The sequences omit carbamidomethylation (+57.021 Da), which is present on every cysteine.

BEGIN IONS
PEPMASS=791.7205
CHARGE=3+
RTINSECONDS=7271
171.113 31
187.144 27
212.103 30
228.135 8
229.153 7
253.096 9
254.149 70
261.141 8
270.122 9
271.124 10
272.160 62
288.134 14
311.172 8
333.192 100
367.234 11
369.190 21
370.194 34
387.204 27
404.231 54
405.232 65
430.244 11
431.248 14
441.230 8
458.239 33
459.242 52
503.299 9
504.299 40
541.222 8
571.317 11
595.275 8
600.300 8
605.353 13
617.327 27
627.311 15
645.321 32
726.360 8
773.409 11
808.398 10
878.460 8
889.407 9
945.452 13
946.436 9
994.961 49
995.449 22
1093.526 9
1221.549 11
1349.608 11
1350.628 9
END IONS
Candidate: GITLPNVDDVQEFHSTINSMR (fairly high)
Modified residues: none; Formula: C101H161N29O35S; Calculated mass: 2372.1431 Da; Backbone bonds with an ion: 9 of 20; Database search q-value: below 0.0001; From protein: Myosin-11 (nmy-1, Q20641); Taxon: Caenorhabditis elegans
Fragment annotation: 808.398 = y7+, 945.452 = y8+, 1221.549 = y10+, 1349.608 = y11+, 889.407 = y15++, 946.436 = y16++, 994.961 = y17++, 171.113 = b2+, 272.160 = b3+, 1093.526 = y19-NH3++, 254.149 = b3-H2O+, 367.234 = b4-H2O+, 311.172 = internal PNV, 541.222 = internal PNVDD

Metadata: Material from Caenorhabditis elegans was analysed. The study asks how C. elegans encodes a learned salt concentration, and seeks neuronal targets of the kinase PKC-1. Neuron-specific proteins were biotinylated by pan-neuronal TurboID and enriched with streptavidin. Total and phosphopeptide profiles were then compared between pkc-1 loss-of-function mutants and worms expressing gain-of-function pkc-1 pan-neuronally, in triplicate. Conditions of this sample: material: whole animals, neuronal proteins labelled by TurboID; genotype: pan-neuronal pkc-1(A160E) gain of function; pan-neuronal TurboID; time: young adult; extract: streptavidin-enriched proteins, total peptides. The enzyme used for digestion was trypsin. Run on Q Exactive HF, fragmented with HCD.